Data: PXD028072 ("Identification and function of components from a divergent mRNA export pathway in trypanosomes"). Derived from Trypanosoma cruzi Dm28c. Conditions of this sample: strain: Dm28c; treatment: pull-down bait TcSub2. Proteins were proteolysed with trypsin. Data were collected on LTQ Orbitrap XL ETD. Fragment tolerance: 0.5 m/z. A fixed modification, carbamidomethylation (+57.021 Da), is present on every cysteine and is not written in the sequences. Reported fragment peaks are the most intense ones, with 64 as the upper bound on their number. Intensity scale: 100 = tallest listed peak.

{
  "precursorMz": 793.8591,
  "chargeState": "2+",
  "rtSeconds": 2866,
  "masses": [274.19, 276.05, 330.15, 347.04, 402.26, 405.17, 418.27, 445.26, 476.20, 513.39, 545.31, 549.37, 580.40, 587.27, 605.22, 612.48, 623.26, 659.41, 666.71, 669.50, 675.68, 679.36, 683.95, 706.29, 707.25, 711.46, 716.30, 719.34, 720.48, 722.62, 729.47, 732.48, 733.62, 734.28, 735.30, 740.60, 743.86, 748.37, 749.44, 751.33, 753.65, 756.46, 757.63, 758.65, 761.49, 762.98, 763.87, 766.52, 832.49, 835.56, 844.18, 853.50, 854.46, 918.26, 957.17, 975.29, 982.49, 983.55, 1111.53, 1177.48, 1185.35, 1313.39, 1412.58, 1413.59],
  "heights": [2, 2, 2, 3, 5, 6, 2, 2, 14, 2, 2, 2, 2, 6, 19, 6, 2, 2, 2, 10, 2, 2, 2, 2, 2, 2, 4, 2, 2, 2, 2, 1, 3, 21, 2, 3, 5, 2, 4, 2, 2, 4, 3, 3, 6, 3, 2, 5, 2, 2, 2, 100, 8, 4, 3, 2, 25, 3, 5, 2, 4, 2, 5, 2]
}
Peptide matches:
1. (ac)-SCDAEEPSGPIQVR, probability 0.99
Mods: acetylation on the N-terminus; Precursor neutral mass: 1585.704 Da; Order not shown by the fragments: C2-D3, P10-I11
Labelled peaks:
853.50  y8
982.49  y9
734.28  b6
605.22  b5
476.20  b4
669.50  y6
854.46  y8 iso1
405.17  b3
587.27  b5-H2O
612.48  y5
1111.53  y10
402.26  y3
1412.58  b13
918.26  b8
716.30  b6-H2O
756.46  y7
1185.35  b11
983.55  y9 iso1
735.30  b6 iso1
729.47  y13++
1413.59  b13 iso1
274.19  y2